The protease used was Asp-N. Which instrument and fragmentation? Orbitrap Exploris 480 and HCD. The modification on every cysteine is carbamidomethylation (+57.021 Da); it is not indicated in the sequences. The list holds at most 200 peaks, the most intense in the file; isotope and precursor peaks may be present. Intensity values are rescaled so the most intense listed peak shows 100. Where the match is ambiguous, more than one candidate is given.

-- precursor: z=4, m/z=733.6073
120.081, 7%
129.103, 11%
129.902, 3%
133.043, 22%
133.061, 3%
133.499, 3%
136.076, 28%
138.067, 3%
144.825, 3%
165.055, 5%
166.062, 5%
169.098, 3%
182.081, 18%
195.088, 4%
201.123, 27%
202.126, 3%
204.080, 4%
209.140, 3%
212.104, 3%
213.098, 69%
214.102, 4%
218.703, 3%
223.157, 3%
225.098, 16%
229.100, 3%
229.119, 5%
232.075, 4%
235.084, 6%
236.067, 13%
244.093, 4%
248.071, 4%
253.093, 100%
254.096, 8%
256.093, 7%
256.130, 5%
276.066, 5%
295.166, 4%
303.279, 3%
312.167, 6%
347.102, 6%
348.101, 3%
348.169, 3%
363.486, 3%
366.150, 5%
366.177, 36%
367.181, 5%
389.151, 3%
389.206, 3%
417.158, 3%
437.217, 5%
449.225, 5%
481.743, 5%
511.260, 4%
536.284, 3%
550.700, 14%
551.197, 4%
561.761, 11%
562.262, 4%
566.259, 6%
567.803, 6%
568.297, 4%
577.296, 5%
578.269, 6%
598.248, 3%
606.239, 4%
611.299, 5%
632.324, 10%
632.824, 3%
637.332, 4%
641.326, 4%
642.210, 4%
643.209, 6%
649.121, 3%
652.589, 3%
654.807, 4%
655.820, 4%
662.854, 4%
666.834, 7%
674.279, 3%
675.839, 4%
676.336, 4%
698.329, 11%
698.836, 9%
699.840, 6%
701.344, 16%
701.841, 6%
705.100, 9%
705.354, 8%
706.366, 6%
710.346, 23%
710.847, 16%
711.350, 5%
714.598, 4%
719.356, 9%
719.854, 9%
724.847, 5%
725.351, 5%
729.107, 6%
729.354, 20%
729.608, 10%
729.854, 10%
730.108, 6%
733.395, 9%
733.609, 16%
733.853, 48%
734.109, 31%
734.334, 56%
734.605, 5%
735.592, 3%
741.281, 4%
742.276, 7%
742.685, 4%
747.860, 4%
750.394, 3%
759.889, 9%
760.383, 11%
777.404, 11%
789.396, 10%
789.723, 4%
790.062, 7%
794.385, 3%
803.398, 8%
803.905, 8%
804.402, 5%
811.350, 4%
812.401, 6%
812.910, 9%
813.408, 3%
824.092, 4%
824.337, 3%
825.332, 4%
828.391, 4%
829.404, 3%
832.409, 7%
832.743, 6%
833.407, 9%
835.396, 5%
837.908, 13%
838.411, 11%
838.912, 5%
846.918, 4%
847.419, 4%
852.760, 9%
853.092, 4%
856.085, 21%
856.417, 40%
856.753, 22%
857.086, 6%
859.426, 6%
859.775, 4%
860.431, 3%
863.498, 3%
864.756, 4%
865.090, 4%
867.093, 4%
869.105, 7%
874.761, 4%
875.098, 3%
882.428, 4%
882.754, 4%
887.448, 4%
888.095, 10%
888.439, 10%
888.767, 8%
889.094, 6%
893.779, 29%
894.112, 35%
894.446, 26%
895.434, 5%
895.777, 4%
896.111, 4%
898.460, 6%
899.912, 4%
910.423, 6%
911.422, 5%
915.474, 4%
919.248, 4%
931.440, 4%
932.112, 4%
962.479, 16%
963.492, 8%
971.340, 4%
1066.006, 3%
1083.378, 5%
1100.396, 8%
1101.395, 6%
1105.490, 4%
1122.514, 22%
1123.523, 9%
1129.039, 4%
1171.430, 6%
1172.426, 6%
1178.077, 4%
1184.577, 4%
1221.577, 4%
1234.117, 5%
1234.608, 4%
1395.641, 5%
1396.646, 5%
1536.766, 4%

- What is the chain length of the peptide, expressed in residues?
  Number of residues: 27.

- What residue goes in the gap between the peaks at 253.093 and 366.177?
  Spacing 113.084 -> leucine or isoleucine (L/I), residue mass 113.084.

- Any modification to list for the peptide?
  No, none to report.

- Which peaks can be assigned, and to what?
  213.098 y2 +HG, 312.167 y3 +V, 449.225 y4 +H, 578.269 y5 +E, 706.366 y6 +K, 777.404 y7 +A, 389.206 y7++, 962.479 y9 +GQ, 481.743 y9++, 1122.514 y10 +C, 561.761 y10++, 1221.577 y11 +V, 611.299 y11++, 654.807 y12++ +S, 1395.641 y13 +S, 698.329 y13++, 747.860 y14++ +V, 789.396 y22+++, 832.409 y23+++ +E, 856.085 y24+++ +A, 893.779 y25+++ +I, 253.093 b2 +DH, 366.177 b3 +I, 437.217 b4 +A, 566.259 b5 +E, 511.260 b9++, 567.803 b10++ +L, 632.324 b11++ +E, 675.839 b12++ +S, 719.356 b13++ +S, 1536.766 b14 +V, 812.401 b15++ +S, 742.685 b21+++, 828.391 b23+++ +KE, 195.088 y2-H2O, 760.383 y7-NH3, 887.448 y8-H2O, 1105.490 y10-NH3, 235.084 b2-H2O, 348.169 b3-H2O, 666.834 b12-H2O++, 710.346 b13-H2O++, 759.889 b14-H2O++, 803.398 b15-H2O++, 846.918 b16-H2O++, 225.098 a2, 729.107 p-H2O++++, 729.354 p-NH3++++, 733.609 p++++, 417.158 CGQA internal, 133.043 Imm-C(cam), 214.102 y2 M+1, 254.096 b2 M+1, 367.181 b3 M+1, 562.262 y10++ M+1, 632.824 b11++ M+1, 676.336 b12++ M+1, 698.836 y13++ M+1, 710.847 b13-H2O++ M+1, 711.350 b13-H2O++ M+2, 719.854 b13++ M+1, 729.608 p-NH3++++ M+1, 729.854 p-NH3++++ M+2, 730.108 p-NH3++++ M+3, 733.853 p++++ M+1, 734.109 p++++ M+2, 789.723 y22+++ M+1, 790.062 y22+++ M+2, 803.905 b15-H2O++ M+1, 804.402 b15-H2O++ M+2, 812.910 b15++ M+1, 813.408 b15++ M+2, 832.743 y23+++ M+1, 847.419 b16-H2O++ M+1, 856.417 y24+++ M+1, 856.753 y24+++ M+2, 857.086 y24+++ M+3, 894.112 y25+++ M+1, 894.446 y25+++ M+2, 1123.523 y10 M+1, 1396.646 y13 M+1

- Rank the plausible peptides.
  DHIAELRGELESSVSSVCGQAKEHVHG - 0.99

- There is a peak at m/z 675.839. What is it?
  The signal at m/z 675.839 corresponds to b12++, namely the first 12 residues (DHIAELRGELES), charge 2+.